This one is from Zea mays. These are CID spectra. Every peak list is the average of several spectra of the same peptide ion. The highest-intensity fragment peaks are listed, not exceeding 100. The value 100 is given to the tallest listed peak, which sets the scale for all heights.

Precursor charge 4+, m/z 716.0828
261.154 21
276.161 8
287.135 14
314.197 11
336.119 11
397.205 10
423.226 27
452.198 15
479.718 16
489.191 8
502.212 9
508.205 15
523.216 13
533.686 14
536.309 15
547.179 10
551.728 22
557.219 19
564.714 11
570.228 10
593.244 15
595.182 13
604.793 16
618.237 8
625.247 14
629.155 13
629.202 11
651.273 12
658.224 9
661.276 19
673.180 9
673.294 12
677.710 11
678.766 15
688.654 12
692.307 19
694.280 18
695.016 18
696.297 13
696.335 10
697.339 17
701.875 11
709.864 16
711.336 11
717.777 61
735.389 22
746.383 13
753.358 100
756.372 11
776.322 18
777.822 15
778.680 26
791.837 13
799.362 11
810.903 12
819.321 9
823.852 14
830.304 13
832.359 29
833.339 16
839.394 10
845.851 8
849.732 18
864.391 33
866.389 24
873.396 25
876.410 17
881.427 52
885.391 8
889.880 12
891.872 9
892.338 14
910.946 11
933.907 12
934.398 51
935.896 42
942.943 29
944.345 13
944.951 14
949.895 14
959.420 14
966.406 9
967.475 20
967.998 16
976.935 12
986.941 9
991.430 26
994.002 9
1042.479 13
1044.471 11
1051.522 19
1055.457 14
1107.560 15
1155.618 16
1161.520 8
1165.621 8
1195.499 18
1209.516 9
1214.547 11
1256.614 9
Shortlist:
#1 IN[+0.9840]SVEEGIHHC[+57.0215]NASNFGLQGC[+57.0215]IFTR [highly likely]
#2 INSVEEGIHHC[+57.0215]N[+0.9840]ASNFGLQGC[+57.0215]IFTR [less likely]
Positional isomers that this scan does not fully resolve.
Mods: deamidation on N2, carbamidomethylation on C11 and carbamidomethylation on C21 | Intensity explained: 24% | From protein: NADP-dependent glyceraldehyde-3-phosphate dehydrogenase (GPN1, Q43272) | Position in protein: 404-428
Assigned peaks for the leading candidate:
753.358,y6
881.427,y7
934.398,b17(2+)
864.391,y7-NH3
832.359,b15(2+)
423.226,y3
1051.522,y9
536.309,y4
823.852,b15-NH3(2+)
696.297,b12(2+)
673.294,b6
711.336,y18(3+)
696.335,y5
397.205,b4-H2O
276.161,y2